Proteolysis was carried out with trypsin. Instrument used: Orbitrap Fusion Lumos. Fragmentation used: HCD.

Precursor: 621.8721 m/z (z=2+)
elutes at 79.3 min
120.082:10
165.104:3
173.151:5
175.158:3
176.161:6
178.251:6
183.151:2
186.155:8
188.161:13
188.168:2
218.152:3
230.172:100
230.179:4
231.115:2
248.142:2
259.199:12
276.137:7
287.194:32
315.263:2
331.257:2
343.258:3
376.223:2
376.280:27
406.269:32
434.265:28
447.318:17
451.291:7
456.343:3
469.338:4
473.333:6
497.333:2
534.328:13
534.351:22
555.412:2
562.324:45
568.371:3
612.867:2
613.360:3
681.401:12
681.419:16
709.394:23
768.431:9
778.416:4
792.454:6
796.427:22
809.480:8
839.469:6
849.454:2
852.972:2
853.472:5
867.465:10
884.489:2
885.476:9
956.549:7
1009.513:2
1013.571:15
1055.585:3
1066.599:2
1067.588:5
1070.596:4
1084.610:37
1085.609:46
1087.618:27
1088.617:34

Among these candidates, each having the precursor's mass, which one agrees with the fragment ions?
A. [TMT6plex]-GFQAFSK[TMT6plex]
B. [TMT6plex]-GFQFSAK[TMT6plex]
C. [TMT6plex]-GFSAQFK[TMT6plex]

[TMT6plex]-GFQFSAK[TMT6plex], candidate B.

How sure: almost certain
Peaks accounted for: 376.28 is y1 | 447.32 is y2 | 534.35 is y3 | 681.42 is y4 | 809.48 is y5 | 956.55 is y6 | 287.19 is b1 | 434.27 is b2 | 562.32 is b3 | 709.39 is b4 | 796.43 is b5 | 867.47 is b6 | 792.45 is y5-NH3 | 778.42 is b5-H2O | 849.45 is b6-H2O | 259.20 is a1 | 406.27 is a2 | 534.33 is a3 | 681.40 is a4 | 768.43 is a5 | 839.47 is a6 | 612.87 is precursor-H2O^2 | 613.36 is precursor-NH3^2 | 248.14 is internal-FQ-CO | 276.14 is internal-FQ | 120.08 is Imm-F | 230.17 is tag ion